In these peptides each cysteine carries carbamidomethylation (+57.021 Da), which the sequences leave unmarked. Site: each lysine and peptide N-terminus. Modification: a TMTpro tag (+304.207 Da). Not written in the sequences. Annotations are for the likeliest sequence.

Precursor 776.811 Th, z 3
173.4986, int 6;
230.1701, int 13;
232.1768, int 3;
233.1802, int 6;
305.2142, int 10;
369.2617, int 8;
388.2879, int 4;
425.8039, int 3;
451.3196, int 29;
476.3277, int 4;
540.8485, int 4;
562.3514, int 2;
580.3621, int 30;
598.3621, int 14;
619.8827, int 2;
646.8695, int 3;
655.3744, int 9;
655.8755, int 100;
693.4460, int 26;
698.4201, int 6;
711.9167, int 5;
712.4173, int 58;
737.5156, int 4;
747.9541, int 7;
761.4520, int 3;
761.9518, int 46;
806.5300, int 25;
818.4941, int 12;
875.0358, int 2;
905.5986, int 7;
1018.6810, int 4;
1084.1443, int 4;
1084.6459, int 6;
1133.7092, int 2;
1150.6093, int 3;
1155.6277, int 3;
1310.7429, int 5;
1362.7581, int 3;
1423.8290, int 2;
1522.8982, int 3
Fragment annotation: 451.3196: y1 +K; 580.3621: y2 +E; 693.4460: y3 +L; 806.5300: y4 +L; 905.5986: y5 +V; 1018.6810: y6 +L; 1133.7092: y7 +D; 737.5156: b1 +K; 369.2617: b1^2; 425.8039: b2^2 +L; 476.3277: b3^2 +T; 540.8485: b4^2 +E; 598.3621: b5^2 +D; 1310.7429: b6 +D; 655.8755: b6^2; 1423.8290: b7 +L; 712.4173: b7^2; 1522.8982: b8 +V; 761.9518: b8^2; 818.4941: b9^2 +L; 875.0358: b10^2 +L; 562.3514: y2-H2O; 646.8695: b6-H2O^2; 305.2142: intact tag
Matches:
1) KLTEDDLVLLEK [0.99]
Modified residues: only the fixed ones; Intensity explained: 83%; Cleavages seen: 11 of 11; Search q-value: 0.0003; Organism: Rattus norvegicus; Measured neutral mass: 2327.411 Da

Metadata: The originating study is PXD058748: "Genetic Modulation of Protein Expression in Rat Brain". The sample under study is from Rattus norvegicus. Recorded for this sample: material: whole brain. Peptides were generated by digestion with trypsin. Acquisition: HCD on Orbitrap Fusion.